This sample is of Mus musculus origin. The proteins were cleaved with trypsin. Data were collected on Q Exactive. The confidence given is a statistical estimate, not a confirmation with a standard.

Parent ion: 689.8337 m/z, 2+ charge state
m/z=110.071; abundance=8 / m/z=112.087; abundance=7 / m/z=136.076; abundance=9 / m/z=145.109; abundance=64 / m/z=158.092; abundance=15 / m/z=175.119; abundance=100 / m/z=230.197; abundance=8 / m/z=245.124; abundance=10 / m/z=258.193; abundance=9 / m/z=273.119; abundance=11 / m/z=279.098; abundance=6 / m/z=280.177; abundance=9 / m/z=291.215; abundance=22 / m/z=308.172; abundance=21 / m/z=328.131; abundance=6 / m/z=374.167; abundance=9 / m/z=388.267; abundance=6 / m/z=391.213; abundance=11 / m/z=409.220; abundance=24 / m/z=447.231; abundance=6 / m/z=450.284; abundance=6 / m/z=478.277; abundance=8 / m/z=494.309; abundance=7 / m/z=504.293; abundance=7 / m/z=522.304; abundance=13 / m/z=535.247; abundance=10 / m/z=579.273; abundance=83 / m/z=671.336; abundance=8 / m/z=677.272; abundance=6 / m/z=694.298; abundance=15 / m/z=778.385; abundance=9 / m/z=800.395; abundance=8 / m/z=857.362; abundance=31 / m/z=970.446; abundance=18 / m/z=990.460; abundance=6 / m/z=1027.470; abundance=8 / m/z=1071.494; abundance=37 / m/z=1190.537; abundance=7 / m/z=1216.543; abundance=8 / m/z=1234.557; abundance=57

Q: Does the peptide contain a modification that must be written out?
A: Yes, it has an iTRAQ 4-plex tag on the N-terminus.

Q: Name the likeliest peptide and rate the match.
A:
1. (+144.10)-YTIYDTSTDR: 99%

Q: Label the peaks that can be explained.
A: 175.119 y1, 579.273 y5, 694.298 y6, 857.362 y7, 970.446 y8, 1071.494 y9, 308.172 b1, 409.220 b2, 522.304 b3, 800.395 b5, 158.092 y1-NH3, 273.119 y2-NH3, 374.167 y3-NH3, 677.272 y6-NH3, 391.213 b2-H2O, 504.293 b3-H2O, 280.177 a1, 494.309 a3, 279.098 internal YD, 112.087 imm. R-NH3, 136.076 imm. Y, 145.109 cleaved tag

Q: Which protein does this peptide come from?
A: Interferon-stimulated gene 20 kDa protein (Isg20, Q9JL16), residues 105 to 114.

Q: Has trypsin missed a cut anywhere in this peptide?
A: No.